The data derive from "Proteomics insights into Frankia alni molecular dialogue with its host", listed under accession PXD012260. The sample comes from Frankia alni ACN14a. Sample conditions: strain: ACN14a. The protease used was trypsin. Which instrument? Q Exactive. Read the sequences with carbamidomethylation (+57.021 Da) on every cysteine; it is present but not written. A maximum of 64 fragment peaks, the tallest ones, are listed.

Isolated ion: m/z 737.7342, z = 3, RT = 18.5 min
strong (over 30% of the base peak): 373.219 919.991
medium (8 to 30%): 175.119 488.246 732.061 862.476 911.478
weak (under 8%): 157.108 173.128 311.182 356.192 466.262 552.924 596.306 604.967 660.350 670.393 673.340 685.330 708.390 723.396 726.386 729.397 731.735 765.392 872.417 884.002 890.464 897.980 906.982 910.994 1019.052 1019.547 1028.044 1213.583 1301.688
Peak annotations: 157.108 y1-H2O, 175.119 y1, 356.192 y3-NH3, 373.219 y3, 488.246 y4, 670.393 b13(2+), 731.735 precursor-H2O(3+), 732.061 precursor-NH3(3+), 862.476 b17(2+), 872.417 y8, 897.980 y17-H2O(2+), 906.982 y17(2+), 910.994 b18-H2O(2+), 911.478 b18-NH3(2+), 919.991 b18(2+), 1028.044 y20(2+), 1213.583 y11-NH3
Proposed sequence: RGGKPATVTITTRPATDDPTR [90%]
Elemental formula: C92H159N31O32
Share of listed intensity explained: 87%
Species: Frankia alni
Neutral mass: 2210.181 Da